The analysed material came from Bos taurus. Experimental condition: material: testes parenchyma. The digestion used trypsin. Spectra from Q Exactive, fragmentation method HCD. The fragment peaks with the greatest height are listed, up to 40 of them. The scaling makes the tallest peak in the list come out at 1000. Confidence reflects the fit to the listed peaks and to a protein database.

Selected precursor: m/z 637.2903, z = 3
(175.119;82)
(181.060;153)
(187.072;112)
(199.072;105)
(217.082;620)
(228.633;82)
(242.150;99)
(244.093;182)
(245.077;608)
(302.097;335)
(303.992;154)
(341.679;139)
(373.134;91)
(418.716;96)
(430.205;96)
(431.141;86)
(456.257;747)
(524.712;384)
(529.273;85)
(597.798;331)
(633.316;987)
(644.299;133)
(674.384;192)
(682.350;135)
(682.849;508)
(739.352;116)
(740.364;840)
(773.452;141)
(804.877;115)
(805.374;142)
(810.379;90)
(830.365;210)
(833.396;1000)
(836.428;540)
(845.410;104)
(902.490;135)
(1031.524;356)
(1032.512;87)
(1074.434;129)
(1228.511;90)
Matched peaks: y1 (175.12), y4 (456.26), y4²⁺ (228.63), y6 (682.35), y6²⁺ (341.68), y8 (836.43), y8²⁺ (418.72), y11²⁺ (597.80), y12²⁺ (633.32), y13²⁺ (682.85), y14²⁺ (740.36), y16²⁺ (833.40), b2 (245.08), b3 (302.10), b4 (431.14), b10 (1074.43), b12 (1228.51), a2 (217.08), int(EG) (187.07), int(ASRD) (430.21)
Hits:
1. DEGEDVASRDPGPEPPSR (prob. 99%)
Calculated monoisotopic mass: 1908.8450 Da
Bonds covered: 10 of 17
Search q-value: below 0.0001
From protein: procollagen-proline 3-dioxygenase (P3H3, A0AAA9T1J2)
Location: 715-732
Species: Bos taurus
Measured neutral mass: 1908.849 Da
Probably mixed in: DQEEVSQAIQK, 2+, precursor 637.81. Ions: b2 (244.09), b3 (373.13), y6 (674.38), y7 (773.45), y8 (902.49)